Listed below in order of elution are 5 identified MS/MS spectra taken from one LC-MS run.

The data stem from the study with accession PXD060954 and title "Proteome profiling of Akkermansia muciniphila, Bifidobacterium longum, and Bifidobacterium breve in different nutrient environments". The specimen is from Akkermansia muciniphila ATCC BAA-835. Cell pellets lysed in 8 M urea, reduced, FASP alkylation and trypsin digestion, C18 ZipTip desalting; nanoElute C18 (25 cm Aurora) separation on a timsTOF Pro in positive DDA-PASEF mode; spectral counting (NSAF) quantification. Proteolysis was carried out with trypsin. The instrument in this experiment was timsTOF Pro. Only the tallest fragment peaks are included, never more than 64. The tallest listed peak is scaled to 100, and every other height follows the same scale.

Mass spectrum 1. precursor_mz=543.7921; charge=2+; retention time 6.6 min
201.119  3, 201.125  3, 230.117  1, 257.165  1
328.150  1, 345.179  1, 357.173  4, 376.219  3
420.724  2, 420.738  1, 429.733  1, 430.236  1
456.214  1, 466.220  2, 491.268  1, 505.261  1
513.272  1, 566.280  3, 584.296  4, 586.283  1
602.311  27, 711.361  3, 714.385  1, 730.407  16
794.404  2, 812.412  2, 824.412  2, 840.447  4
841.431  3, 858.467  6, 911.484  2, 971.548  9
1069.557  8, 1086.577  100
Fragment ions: 376.219 is y3; 505.261 is y4; 602.311 is y5; 730.407 is y6; 858.467 is y7; 429.733 is y7++; 971.548 is y8; 357.173 is b3; 711.361 is b6; 812.412 is b7; 584.296 is y5-H2O; 840.447 is y7-H2O; 841.431 is y7-NH3; 420.738 is y7-H2O++; 794.404 is b7-H2O; 201.125 is a2; 1086.577 is p; 328.150 is int. PET
Possible peptides:
* DLQKPETQK - 0.99
Formula: C46H79N13O17
Explained intensity: 85%

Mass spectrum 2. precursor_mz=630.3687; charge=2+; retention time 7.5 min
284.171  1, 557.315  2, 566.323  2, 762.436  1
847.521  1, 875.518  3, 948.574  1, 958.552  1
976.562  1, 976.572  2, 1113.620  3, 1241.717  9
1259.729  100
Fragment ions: 284.171 is y2; 762.436 is b8; 875.518 is b9; 976.572 is b10; 1113.620 is b11; 557.315 is b11++; 958.552 is b10-H2O; 847.521 is a9; 948.574 is a10; 1259.729 is p
Possible peptides:
* RVHGGALALTHK - 0.90
Formula: C55H94N20O14
Explained intensity: 91%

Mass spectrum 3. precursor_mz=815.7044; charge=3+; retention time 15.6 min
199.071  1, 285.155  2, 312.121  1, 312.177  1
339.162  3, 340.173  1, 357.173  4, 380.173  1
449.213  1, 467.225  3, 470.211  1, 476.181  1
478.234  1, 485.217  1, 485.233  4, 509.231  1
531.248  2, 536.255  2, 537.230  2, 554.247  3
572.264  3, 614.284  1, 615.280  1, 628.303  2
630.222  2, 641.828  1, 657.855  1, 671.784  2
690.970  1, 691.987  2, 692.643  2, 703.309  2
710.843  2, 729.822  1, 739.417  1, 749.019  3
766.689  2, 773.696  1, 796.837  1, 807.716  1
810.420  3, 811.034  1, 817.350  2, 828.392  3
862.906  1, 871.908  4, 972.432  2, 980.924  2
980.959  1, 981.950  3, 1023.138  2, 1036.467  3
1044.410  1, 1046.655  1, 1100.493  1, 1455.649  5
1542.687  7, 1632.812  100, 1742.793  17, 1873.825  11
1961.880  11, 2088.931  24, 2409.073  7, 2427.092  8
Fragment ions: 614.284 is y11++; 671.784 is y12++; 1455.649 is y13; 1542.687 is y14; 828.392 is y15++; 1742.793 is y16; 871.908 is y16++; 1873.825 is y17; 980.959 is y18++; 2088.931 is y19; 357.173 is b4; 485.233 is b5; 572.264 is b6; 703.309 is b7; 862.906 is y16-H2O++; 1036.467 is y19-NH3++; 339.162 is b4-H2O; 467.225 is b5-H2O; 554.247 is b6-H2O; 972.432 is b10-H2O; 285.155 is int. GVQ
Possible peptides:
* EAGVQSMSLSLDGAHESTHDAFR - 0.90
Formula: C101H157N31O38S
Explained intensity: 36%

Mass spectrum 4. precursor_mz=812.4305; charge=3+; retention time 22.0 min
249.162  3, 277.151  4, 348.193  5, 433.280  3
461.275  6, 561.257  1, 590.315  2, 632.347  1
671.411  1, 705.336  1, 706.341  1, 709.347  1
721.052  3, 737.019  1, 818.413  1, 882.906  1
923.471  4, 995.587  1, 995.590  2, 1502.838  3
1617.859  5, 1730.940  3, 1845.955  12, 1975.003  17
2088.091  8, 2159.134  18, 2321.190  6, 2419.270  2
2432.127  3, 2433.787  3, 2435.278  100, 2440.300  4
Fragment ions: 671.411 is y7; 995.590 is y11; 1502.838 is y15; 1617.859 is y16; 1730.940 is y17; 1845.955 is y18; 923.471 is y18++; 1975.003 is y19; 2088.091 is y20; 2159.134 is y21; 277.151 is b2; 348.193 is b3; 461.275 is b4; 590.315 is b5; 705.336 is b6; 249.162 is a2; 433.280 is a4; 2435.278 is p
Possible peptides:
* LYALEDLDQIHEPGAVILSGGPK - 0.90
Formula: C110H175N27O35
Explained intensity: 87%

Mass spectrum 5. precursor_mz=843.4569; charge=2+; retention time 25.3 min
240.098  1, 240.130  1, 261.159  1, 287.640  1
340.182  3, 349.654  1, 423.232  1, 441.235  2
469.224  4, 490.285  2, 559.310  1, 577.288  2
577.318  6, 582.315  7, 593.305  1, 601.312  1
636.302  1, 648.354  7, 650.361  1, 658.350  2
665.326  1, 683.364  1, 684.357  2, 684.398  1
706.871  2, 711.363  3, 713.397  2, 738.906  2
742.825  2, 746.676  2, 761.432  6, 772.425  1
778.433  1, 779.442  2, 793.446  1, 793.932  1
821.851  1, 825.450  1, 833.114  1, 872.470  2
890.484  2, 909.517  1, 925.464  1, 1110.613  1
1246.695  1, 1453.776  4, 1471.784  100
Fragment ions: 490.285 is y4; 577.318 is y5; 648.354 is y6; 761.432 is y7; 890.484 is y8; 1471.784 is y13; 441.235 is b4; 683.364 is b6; 559.310 is y5-H2O; 872.470 is y8-H2O; 1453.776 is y13-H2O; 778.433 is b7-H2O; 469.224 is int. PELE; 582.315 is int. PELEL
Possible peptides:
* TLPELELELASLTEK - 0.90
Formula: C75H128N16O27
Explained intensity: 75%